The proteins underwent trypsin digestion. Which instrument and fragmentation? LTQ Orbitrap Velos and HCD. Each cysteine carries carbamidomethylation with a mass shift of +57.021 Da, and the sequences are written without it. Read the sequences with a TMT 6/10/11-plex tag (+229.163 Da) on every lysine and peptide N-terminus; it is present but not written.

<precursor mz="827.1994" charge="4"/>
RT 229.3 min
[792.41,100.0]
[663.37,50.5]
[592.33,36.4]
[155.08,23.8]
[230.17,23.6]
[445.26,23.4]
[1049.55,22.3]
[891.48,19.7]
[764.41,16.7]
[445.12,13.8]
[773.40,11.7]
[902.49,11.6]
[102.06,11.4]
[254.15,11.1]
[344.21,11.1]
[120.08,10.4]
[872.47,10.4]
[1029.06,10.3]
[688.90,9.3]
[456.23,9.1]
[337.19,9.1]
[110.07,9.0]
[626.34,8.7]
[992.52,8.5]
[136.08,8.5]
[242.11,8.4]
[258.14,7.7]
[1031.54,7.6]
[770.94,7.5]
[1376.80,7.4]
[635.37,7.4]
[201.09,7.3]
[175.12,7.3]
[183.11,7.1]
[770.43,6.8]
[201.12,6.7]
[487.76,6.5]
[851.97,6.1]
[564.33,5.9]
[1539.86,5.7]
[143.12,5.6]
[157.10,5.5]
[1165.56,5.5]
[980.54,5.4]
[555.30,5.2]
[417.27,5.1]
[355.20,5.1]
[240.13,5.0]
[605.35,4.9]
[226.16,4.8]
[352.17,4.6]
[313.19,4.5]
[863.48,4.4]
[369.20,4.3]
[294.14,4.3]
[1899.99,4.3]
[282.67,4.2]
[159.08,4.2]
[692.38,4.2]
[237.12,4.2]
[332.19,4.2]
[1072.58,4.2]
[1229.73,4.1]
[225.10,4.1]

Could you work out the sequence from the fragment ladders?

At charge 4+, a precursor m/z of 827.1994 gives a neutral mass of 3304.768 Da.

Start at 19.018 (water plus a proton) and follow the y series from the C-terminus:
y1 175.12: +156.10 = R
y3 369.20: +194.08 = perhaps G + H (order unknown)
y4 456.23: +87.03 = S
y5 555.30: +99.07 = V
y6 626.34: +71.04 = A
y7 773.40: +147.06 = F
y8 872.47: +99.07 = V
y9 1229.73: +357.26 = K(+229.16)
y10 1376.80: +147.07 = F
y11 1539.86: +163.06 = Y
Step from the final y ion to the whole peptide (MH+): 1765.92 = a gap, not read here

From the N-terminus, the b series, with one proton (1.007) as its origin:
b1 344.21: +343.20 = N with the terminal +229.16
b2 445.26: +101.05 = T
b3 592.33: +147.07 = F
b4 663.37: +71.04 = A
b5 792.41: +129.04 = E
b6 891.48: +99.07 = V
b7 992.52: +101.04 = T
b8 1049.55: +57.03 = G

Given the precursor mass, the b ion at 1049.55 and the y ion at 1539.86 break bonds that are 717.37 apart: a gap, not read here

Reading, N- to C-terminus: NTFAEVTG(717.37 Da)YFKVFAVS(194.08 Da)R (unresolved stretches are given as masses).

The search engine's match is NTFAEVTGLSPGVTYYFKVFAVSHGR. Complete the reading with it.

717.37 Da is LSPGVTY, whose residues add up to 717.370.
194.08 Da is HG, whose residues add up to 194.080.
Total: 3304.765 Da calculated, 3304.768 Da from the precursor.

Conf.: high
Marked peaks: immonium E 102.06, immonium H 110.07, immonium F 120.08, immonium Y 136.08, int. PG 155.08, int. GV 157.10, int. TG 159.08, y1 175.12, int. VT-H2O 183.11, int. AE 201.09, int. VT 201.12, int. SH 225.10, intact tag 230.17, int. VTG-H2O 240.13, int. SPG 242.11, int. PGV 254.15, int. VTG 258.14, b1 344.21, y3-NH3 352.17, int. GLSP 355.20, y3 369.20, a2 417.27, b2 445.26, y4 456.23, y5 555.30, a3 564.33, b3 592.33, y6 626.34, a4 635.37, b4 663.37, y10 2+ 688.90, a5 764.41, y11 2+ 770.43, y11 2+ M+1 770.94, y7 773.40, b5 792.41, y12 2+ 851.97, a6 863.48, y8 872.47, b6 891.48, y13 2+ 902.49, y15 2+ 980.54, b7 992.52, y16 2+ 1029.06, b8-H2O 1031.54, b8 1049.55, y17 2+ 1072.58, y9 1229.73, y10 1376.80, y11 1539.86